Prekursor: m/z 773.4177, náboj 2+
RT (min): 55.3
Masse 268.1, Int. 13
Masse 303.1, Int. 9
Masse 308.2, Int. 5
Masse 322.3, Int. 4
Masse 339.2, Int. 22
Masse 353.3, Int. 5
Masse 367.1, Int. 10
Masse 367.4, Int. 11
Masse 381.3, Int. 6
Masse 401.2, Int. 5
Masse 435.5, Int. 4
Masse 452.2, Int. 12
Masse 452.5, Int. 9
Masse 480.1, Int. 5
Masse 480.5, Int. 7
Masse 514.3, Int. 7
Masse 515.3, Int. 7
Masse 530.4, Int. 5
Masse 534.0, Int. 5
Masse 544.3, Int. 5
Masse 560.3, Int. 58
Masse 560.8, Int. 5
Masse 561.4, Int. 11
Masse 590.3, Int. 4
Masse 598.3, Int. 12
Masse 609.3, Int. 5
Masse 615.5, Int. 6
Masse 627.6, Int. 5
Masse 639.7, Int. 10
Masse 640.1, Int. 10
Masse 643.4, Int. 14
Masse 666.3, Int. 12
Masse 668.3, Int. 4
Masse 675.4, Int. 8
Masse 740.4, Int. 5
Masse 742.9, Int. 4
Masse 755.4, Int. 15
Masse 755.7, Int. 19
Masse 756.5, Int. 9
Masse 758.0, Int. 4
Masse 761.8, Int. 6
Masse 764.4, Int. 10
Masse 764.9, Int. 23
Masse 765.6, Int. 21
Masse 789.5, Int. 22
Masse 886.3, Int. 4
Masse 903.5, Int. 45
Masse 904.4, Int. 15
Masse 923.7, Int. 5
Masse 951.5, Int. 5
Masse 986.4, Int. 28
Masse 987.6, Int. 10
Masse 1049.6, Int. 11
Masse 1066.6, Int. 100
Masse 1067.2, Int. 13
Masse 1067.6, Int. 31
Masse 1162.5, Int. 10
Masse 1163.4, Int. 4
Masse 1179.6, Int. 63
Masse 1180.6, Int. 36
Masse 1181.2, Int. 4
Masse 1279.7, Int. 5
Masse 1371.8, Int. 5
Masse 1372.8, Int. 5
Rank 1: GPLVIYNNDSGIKR
Reliability: 99%
Calculated mass: 1544.8311 Da
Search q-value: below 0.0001
Precursor neutral mass: 1544.821 Da
Order not shown by the fragments: G1-L3, S10-I12
Explained peaks:
Masse 268.1, Int. 13 [b3]
Masse 303.1, Int. 9 [y2]
Masse 308.2, Int. 5 [unassigned]
Masse 322.3, Int. 4 [unassigned]
Masse 339.2, Int. 22 [a4]
Masse 353.3, Int. 5 [unassigned]
Masse 367.1, Int. 10 [unassigned]
Masse 367.4, Int. 11 [b4]
Masse 381.3, Int. 6 [unassigned]
Masse 401.2, Int. 5 [unassigned]
Masse 435.5, Int. 4 [unassigned]
Masse 452.2, Int. 12 [y8^2]
Masse 452.5, Int. 9 [unassigned]
Masse 480.1, Int. 5 [unassigned]
Masse 480.5, Int. 7 [b5]
Masse 514.3, Int. 7 [unassigned]
Masse 515.3, Int. 7 [unassigned]
Masse 530.4, Int. 5 [unassigned]
Masse 534.0, Int. 5 [y9^2]
Masse 544.3, Int. 5 [unassigned]
Masse 560.3, Int. 58 [y5]
Masse 560.8, Int. 5 [unassigned]
Masse 561.4, Int. 11 [unassigned]
Masse 590.3, Int. 4 [y10^2]
Masse 598.3, Int. 12 [unassigned]
Masse 609.3, Int. 5 [unassigned]
Masse 615.5, Int. 6 [a6]
Masse 627.6, Int. 5 [unassigned]
Masse 639.7, Int. 10 [unassigned]
Masse 640.1, Int. 10 [y11^2]
Masse 643.4, Int. 14 [b6]
Masse 666.3, Int. 12 [unassigned]
Masse 668.3, Int. 4 [unassigned]
Masse 675.4, Int. 8 [y6]
Masse 740.4, Int. 5 [b7-NH3]
Masse 742.9, Int. 4 [unassigned]
Masse 755.4, Int. 15 [unassigned]
Masse 755.7, Int. 19 [unassigned]
Masse 756.5, Int. 9 [unassigned]
Masse 758.0, Int. 4 [unassigned]
Masse 761.8, Int. 6 [unassigned]
Masse 764.4, Int. 10 [p-H2O^2]
Masse 764.9, Int. 23 [unassigned]
Masse 765.6, Int. 21 [unassigned]
Masse 789.5, Int. 22 [y7]
Masse 886.3, Int. 4 [unassigned]
Masse 903.5, Int. 45 [y8]
Masse 904.4, Int. 15 [y8 13C]
Masse 923.7, Int. 5 [unassigned]
Masse 951.5, Int. 5 [unassigned]
Masse 986.4, Int. 28 [b9]
Masse 987.6, Int. 10 [unassigned]
Masse 1049.6, Int. 11 [y9-NH3]
Masse 1066.6, Int. 100 [y9]
Masse 1067.2, Int. 13 [unassigned]
Masse 1067.6, Int. 31 [unassigned]
Masse 1162.5, Int. 10 [unassigned]
Masse 1163.4, Int. 4 [unassigned]
Masse 1179.6, Int. 63 [y10]
Masse 1180.6, Int. 36 [y10 13C]
Masse 1181.2, Int. 4 [unassigned]
Masse 1279.7, Int. 5 [unassigned]
Masse 1371.8, Int. 5 [b13]
Masse 1372.8, Int. 5 [unassigned]

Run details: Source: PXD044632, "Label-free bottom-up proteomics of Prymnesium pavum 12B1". The sample analysed here came from Prymnesium parvum. Conditions of this sample: strain: 12B1; material: lyophilized cell pellet; extract: tryptic peptides (urea/SDS lysate). Digested with trypsin. MS instrument: Orbitrap Fusion | fragmentation: CID. Fragment tolerance: 0.5 m/z.